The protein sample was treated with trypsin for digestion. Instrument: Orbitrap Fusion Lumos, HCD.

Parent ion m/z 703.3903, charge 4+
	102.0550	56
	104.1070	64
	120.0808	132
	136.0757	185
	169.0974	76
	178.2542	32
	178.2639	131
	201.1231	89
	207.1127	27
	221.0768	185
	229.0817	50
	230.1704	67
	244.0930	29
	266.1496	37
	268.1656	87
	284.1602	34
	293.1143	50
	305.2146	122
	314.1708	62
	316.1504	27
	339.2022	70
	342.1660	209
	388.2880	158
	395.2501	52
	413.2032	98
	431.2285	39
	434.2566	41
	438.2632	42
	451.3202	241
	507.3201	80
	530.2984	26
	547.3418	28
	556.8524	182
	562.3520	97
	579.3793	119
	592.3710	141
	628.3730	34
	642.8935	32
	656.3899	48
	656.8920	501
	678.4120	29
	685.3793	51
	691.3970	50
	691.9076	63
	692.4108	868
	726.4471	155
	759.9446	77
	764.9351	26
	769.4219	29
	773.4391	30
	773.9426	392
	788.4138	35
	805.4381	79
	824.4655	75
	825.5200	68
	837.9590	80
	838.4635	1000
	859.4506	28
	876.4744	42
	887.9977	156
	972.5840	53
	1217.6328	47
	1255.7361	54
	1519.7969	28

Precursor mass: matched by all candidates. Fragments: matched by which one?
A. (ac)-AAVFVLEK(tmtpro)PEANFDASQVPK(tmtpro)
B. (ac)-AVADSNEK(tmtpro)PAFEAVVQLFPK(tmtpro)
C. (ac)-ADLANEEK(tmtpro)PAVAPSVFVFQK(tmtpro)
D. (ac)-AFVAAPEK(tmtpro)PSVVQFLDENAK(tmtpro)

Option: C; peptide: (ac)-ADLANEEK(tmtpro)PAVAPSVFVFQK(tmtpro).

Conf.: probable
Marked peaks:
- 451.3202: y1+
- 579.3793: y2+
- 726.4471: y3+
- 825.5200: y4+
- 972.5840: y5+
- 1255.7361: y8+
- 628.3730: y8++
- 229.0817: b2+
- 342.1660: b3+
- 413.2032: b4+
- 1217.6328: b8+
- 562.3520: y2-NH3+
- 314.1708: a3+
- 102.0550: imm(E)
- 120.0808: imm(F)
- 305.2146: tag ion